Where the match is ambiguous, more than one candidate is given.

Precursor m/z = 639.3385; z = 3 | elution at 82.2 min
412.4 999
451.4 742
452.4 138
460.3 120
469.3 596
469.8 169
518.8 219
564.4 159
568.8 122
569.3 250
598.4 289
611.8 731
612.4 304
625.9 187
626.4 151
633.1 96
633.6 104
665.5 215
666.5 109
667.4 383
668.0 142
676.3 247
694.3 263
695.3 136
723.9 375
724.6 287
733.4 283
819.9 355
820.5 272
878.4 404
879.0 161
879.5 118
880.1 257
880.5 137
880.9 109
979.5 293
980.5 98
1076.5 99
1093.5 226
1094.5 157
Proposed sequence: NYPATFWVNPQFK[TMTpro]
Conf.: 99%
Modified residues: a TMTpro tag on K13
Theoretical neutral mass: 1914.9953 Da
Mass error: -0.9 ppm
Cleavages seen: 7 of 12
Protein match: Calpain-1 catalytic subunit (CAPN1, P07384)
Precursor neutral mass: 1914.994 Da
Residues the ladder does not order: N1-Y2, P3-F6, P10-Q11
Fragment ions: 412.4 y4^2+ | 451.4 y1 | 452.4 y1 isotope | 469.3 y5^2+ | 518.8 y6^2+ | 598.4 y2 | 611.8 y7^2+ | 633.6 parent-H2O^3+ | 694.3 b6 | 695.3 b6 isotope | 724.6 b12-H2O^2+ | 733.4 b12^2+ | 819.9 y11^2+ | 880.5 b7 | 979.5 b8 | 980.5 b8 isotope | 1093.5 b9 | 1094.5 b9 isotope

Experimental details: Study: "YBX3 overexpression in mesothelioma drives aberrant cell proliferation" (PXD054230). The sample comes from Homo sapiens. Sample details: material: cultured cells; mixed conditions: mesothelioma patient-derived cell lines 7T, 8T, 13T and healthy primary control cells. The enzyme used for digestion was trypsin. Spectra were recorded on Orbitrap Fusion Lumos using CID fragmentation. Fragment m/z values are accurate only to about 0.5.